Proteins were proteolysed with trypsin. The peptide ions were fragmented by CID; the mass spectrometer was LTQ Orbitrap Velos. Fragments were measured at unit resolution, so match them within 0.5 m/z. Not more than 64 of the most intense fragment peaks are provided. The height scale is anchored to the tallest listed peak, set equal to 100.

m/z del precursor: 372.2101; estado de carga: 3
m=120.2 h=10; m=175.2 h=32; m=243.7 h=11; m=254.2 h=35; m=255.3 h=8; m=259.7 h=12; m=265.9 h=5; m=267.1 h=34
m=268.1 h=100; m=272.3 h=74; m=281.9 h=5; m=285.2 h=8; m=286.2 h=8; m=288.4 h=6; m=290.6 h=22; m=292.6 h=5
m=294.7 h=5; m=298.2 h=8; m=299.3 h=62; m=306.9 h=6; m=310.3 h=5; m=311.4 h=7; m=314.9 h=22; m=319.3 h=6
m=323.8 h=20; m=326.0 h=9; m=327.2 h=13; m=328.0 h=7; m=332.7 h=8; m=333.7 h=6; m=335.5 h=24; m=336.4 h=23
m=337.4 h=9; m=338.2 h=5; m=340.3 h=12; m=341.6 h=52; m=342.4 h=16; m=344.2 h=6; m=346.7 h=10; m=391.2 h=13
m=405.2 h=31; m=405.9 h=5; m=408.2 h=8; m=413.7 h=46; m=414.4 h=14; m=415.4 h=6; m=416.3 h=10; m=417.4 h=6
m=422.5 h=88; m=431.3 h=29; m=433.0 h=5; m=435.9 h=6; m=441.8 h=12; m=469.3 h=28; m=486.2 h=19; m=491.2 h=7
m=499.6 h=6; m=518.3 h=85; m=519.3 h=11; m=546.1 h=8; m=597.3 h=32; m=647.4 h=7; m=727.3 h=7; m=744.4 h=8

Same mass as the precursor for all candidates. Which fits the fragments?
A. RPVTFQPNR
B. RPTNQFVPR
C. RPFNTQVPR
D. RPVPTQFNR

Candidate B.

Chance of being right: 0.99
Assignments: 120.2 imm. F; 175.2 y1; 254.2 b2; 259.7 y4(2+); 272.3 y2; 299.3 b5(2+); 323.8 y5(2+); 327.2 a3; 422.5 b7(2+); 431.3 y7(2+); 469.3 b4; 518.3 y4; 519.3 y4+i; 597.3 b5; 744.4 b6